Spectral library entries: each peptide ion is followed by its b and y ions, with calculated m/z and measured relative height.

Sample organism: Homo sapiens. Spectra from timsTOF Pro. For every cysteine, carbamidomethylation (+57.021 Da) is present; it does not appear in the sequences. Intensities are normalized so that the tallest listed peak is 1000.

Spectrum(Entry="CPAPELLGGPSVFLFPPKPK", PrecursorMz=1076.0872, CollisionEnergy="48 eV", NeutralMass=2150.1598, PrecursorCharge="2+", mz=np.array([329.128, 566.366, 668.307, 713.434, 781.391, 838.413, 1256.740, 1596.951]), intensity=np.array([1000, 500, 775, 653, 918, 765, 775, 459]), annotation=["b(3)", "y(5)", "b(6)", "y(6)", "b(7)", "b(8)", "y(11)", "y(15)"])

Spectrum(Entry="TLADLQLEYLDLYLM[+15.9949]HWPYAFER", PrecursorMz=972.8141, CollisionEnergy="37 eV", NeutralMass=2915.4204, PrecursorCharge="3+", mz=np.array([286.176, 401.203, 514.287, 642.346, 683.324, 755.430, 782.383, 821.398, 968.462, 1016.985, 1081.506, 1138.048, 1160.620, 1202.078, 1258.620, 1316.133, 1351.652, 1408.194, 1641.788]), intensity=np.array([954, 528, 569, 1000, 636, 354, 549, 431, 210, 656, 733, 533, 385, 431, 590, 328, 646, 338, 256]), annotation=["b(3)", "b(4)", "b(5)", "b(6)", "y(10)^2+", "b(7)", "y(6)", "y(12)^2+", "y(7)", "y(15)^2+", "y(16)^2+", "y(17)^2+", "b(10)", "y(18)^2+", "y(19)^2+", "y(20)^2+", "y(21)^2+", "y(22)^2+", "y(12)"])

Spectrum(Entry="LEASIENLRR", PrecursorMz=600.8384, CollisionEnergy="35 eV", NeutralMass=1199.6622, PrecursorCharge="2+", mz=np.array([243.134, 314.171, 401.203, 444.304, 558.347, 643.330, 687.390, 757.373, 800.474, 870.457, 887.506, 958.543, 1026.558, 1087.585]), intensity=np.array([752, 336, 971, 643, 985, 679, 577, 562, 380, 416, 226, 701, 1000, 489]), annotation=["b(2)", "b(3)", "b(4)", "y(3)", "y(4)", "b(6)", "y(5)", "b(7)", "y(6)", "b(8)", "y(7)", "y(8)", "b(9)", "y(9)"])

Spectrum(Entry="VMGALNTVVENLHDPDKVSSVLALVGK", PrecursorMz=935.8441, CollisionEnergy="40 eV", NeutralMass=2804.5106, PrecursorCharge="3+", mz=np.array([231.116, 288.138, 303.203, 359.175, 472.259, 487.324, 550.856, 586.302, 600.408, 608.369, 656.895, 687.349, 699.476, 714.409, 747.375, 782.938, 786.418, 786.508, 795.901, 839.480, 873.540, 885.486, 896.502, 961.023, 966.996, 972.609, 1010.512, 1010.557, 1014.529, 1054.028, 1060.092, 1100.704, 1110.615, 1160.104, 1167.637, 1195.623, 1215.731, 1224.179, 1241.656, 1259.697, 1288.208, 1312.783, 1353.728, 1493.742]), intensity=np.array([903, 469, 237, 268, 232, 627, 171, 908, 101, 487, 324, 382, 399, 750, 434, 338, 373, 474, 324, 544, 101, 171, 390, 404, 645, 513, 474, 728, 456, 259, 333, 307, 965, 316, 947, 368, 110, 399, 324, 338, 1000, 193, 443, 215]), annotation=["b(2)", "b(3)", "y(3)", "b(4)", "b(5)", "y(5)", "y(11)^2+", "b(6)", "y(6)", "y(12)^2+", "y(13)^2+", "b(7)", "y(7)", "y(14)^2+", "b(14)^2+", "y(15)^2+", "b(8)", "y(8)", "b(15)^2+", "y(16)^2+", "y(9)", "b(9)", "y(17)^2+", "y(18)^2+", "b(18)^2+", "y(10)", "b(19)^2+", "y(19)^2+", "b(10)", "b(20)^2+", "y(20)^2+", "y(11)", "y(21)^2+", "b(22)^2+", "y(22)^2+", "b(23)^2+", "y(12)", "y(23)^2+", "b(12)", "y(24)^2+", "y(25)^2+", "y(13)", "y(26)^2+", "b(14)"])

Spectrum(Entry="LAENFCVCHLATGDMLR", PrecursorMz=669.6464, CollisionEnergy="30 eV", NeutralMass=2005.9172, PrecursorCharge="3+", mz=np.array([419.243, 507.263, 591.292, 636.813, 658.300, 692.340, 716.828, 763.377, 790.363, 847.384, 876.461, 911.905, 947.424, 1013.520, 1131.471, 1173.550, 1272.619]), intensity=np.array([687, 67, 589, 828, 694, 351, 1000, 896, 791, 724, 724, 978, 396, 716, 403, 470, 716]), annotation=["y(3)", "y(9)^2+", "y(5)", "y(11)^2+", "b(11)^2+", "y(6)", "y(12)^2+", "y(7)", "y(13)^2+", "y(14)^2+", "y(8)", "y(15)^2+", "y(16)^2+", "y(9)", "b(9)", "y(10)", "y(11)"])

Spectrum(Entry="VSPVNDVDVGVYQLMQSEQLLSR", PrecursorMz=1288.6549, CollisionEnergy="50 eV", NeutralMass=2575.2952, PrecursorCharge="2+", mz=np.array([488.319, 612.299, 711.367, 925.463, 960.511, 982.484, 1081.552, 1091.551, 1332.694, 1495.757]), intensity=np.array([458, 751, 388, 306, 318, 1000, 433, 561, 408, 510]), annotation=["y(4)", "b(6)", "b(7)", "b(9)", "y(8)", "b(10)", "b(11)", "y(9)", "y(11)", "y(12)"])

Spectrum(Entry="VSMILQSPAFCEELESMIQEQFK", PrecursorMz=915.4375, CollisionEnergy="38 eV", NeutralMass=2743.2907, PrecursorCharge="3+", mz=np.array([544.316, 551.282, 626.816, 672.375, 679.341, 759.407, 792.425, 835.874, 923.466, 927.497, 993.453, 1010.498, 1036.969, 1074.565, 1100.998, 1139.540, 1363.638]), intensity=np.array([410, 303, 291, 385, 1000, 307, 947, 438, 348, 160, 344, 229, 291, 221, 353, 369, 111]), annotation=["b(5)", "y(4)", "y(10)^2+", "b(6)", "y(5)", "b(7)", "y(6)", "y(13)^2+", "y(7)", "b(9)", "y(16)^2+", "y(8)", "y(17)^2+", "b(10)", "y(18)^2+", "y(9)", "b(12)"])

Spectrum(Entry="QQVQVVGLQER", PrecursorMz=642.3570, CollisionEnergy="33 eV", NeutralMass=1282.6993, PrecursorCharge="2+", mz=np.array([356.193, 583.320, 602.326, 701.394, 800.462, 928.521, 1027.589]), intensity=np.array([478, 676, 396, 1000, 566, 494, 714]), annotation=["b(3)", "b(5)", "y(5)", "y(6)", "y(7)", "y(8)", "y(9)"])

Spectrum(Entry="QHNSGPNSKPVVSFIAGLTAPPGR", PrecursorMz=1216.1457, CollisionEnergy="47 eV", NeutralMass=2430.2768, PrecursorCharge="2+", mz=np.array([497.283, 768.436, 952.557, 1099.626, 1186.658, 1332.666, 1481.848]), intensity=np.array([1000, 640, 190, 370, 340, 510, 100]), annotation=["y(5)", "y(8)", "y(10)", "y(11)", "y(12)", "b(13)", "y(15)"])